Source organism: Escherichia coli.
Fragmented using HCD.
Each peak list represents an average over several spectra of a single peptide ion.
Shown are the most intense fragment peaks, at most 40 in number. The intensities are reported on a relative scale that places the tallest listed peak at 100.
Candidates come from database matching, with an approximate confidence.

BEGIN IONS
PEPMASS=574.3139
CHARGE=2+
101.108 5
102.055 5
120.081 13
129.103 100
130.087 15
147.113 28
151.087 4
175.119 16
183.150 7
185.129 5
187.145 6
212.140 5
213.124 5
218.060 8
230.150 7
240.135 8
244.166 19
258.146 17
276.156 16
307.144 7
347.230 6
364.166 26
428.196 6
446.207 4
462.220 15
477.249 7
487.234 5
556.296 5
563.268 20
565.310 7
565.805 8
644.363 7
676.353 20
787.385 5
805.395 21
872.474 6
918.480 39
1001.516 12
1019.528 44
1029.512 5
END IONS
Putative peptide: KTLELTGEEK [secure, 99%]
Bond coverage: 8 of 9
Order not shown by the fragments: G7-E8
Fragment assignments: a1 (101.108) | imm(E) (102.055) | y1-18 (129.103) | y1-17 (130.087) | y1 (147.113) | b2-18 (212.140) | b2-17 (213.124) | b2 (230.150) | y2-18 (258.146) | y2 (276.156) | y4 (462.220) | y5 (563.268) | precursor-18^2 (565.310) | precursor-17^2 (565.805) | y6 (676.353) | y7-18 (787.385) | y7 (805.395) | b8 (872.474) | y8 (918.480) | b9 (1001.516) | y9 (1019.528)